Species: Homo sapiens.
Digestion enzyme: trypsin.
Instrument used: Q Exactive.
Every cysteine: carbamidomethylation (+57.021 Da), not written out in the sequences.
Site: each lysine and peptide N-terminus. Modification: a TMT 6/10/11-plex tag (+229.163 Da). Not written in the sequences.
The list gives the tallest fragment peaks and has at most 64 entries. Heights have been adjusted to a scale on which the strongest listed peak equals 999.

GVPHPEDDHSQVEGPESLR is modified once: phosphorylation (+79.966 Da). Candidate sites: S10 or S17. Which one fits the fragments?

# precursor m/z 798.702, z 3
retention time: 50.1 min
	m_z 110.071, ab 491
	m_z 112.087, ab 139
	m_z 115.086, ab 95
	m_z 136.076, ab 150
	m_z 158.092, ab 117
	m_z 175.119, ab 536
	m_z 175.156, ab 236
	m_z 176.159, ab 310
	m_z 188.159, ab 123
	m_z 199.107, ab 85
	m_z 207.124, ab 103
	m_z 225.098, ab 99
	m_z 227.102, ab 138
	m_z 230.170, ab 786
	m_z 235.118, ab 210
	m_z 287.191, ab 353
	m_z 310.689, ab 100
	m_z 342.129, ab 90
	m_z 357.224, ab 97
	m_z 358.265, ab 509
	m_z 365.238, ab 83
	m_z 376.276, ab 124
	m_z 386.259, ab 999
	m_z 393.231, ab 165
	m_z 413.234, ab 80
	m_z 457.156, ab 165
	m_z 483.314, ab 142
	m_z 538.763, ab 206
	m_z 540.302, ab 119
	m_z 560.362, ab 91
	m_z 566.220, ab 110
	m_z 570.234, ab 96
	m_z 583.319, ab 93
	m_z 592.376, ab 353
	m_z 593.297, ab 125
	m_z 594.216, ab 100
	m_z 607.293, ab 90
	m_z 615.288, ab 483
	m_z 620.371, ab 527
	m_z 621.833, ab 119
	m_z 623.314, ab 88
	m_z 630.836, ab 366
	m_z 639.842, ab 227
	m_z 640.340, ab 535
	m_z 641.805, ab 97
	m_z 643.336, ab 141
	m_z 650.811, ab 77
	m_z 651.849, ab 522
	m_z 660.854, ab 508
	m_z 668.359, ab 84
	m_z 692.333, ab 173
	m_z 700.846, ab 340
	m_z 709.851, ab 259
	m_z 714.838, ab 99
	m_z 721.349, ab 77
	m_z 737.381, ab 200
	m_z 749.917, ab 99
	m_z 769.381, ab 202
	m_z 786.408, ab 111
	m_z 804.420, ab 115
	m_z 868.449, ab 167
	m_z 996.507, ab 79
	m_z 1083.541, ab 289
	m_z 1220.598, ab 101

The observation of b10^2 at 650.811 and b11^2 at 714.838 is consistent with S17 and inconsistent with S10. The position is S17, as in GVPHPEDDHSQVEGPES(ph)LR.

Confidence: firm
Peak annotations:
ion	m/z
imm. H	110.071
imm. R-17	112.087
y1-17	158.092
y1	175.119
PE-28 internal	199.107
PH-28 internal	207.124
HS internal	225.098
PE internal	227.102
intact tag	230.170
PH internal	235.118
b1	287.191
b4^2	310.689
PED internal	342.129
y3-98	357.224
a2	358.265
b2	386.259
PEDD internal	457.156
b3	483.314
b8^2	538.763
y5-98	583.319
a4	592.376
PEDDH internal	594.216
b9^2	607.293
b4	620.371
y6-98	640.340
b10-18^2	641.805
b10^2	650.811
b11^2	714.838
y7-98	769.381
y8-98	868.449
y9-98	996.507
y10-98	1083.541
y11-98	1220.598